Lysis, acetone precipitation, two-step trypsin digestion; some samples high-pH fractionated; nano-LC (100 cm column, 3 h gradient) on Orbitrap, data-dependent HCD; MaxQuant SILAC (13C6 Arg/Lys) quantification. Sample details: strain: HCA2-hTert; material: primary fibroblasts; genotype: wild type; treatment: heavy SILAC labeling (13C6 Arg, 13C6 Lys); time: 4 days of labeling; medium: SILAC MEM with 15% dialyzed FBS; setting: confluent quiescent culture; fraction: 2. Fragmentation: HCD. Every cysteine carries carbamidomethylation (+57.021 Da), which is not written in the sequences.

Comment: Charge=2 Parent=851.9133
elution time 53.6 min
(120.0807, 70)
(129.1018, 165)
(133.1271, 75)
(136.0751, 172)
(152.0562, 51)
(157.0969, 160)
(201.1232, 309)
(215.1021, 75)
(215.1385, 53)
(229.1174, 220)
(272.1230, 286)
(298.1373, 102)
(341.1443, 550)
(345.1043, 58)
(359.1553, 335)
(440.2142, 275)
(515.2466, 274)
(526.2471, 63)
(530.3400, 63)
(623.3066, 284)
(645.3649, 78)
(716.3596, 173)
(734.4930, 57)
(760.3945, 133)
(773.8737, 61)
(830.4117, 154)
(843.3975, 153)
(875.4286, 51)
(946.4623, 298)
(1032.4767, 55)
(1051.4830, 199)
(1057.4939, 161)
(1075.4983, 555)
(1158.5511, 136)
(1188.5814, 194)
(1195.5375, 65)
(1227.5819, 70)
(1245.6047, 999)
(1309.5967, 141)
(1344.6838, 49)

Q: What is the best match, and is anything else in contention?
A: (carb)-LDSVGIEADDDRLNK
P(correct): 0.99

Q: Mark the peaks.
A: a1 at 129.1018, b1 at 157.0969, b2 at 272.1230, b3-H2O at 341.1443, b3 at 359.1553, b4-H2O at 440.2142, b5 at 515.2466, y4 at 530.3400, y11++ at 623.3066, y5 at 645.3649, y13++ at 716.3596, y6 at 760.3945, y14++ at 773.8737, precursor-NH3++ at 843.3975, y7 at 875.4286, y8 at 946.4623, y9-H2O at 1057.4939, y9 at 1075.4983, y10 at 1188.5814, y11-H2O at 1227.5819, y11 at 1245.6047, y12 at 1344.6838

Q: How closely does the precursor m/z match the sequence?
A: Error -2.9 ppm vs. calculated m/z 851.9158.

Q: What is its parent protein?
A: Large ribosomal subunit protein P2 (RPLP2, P05387), residues 27 to 41.

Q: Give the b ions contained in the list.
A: b1, b2, b3 and b5.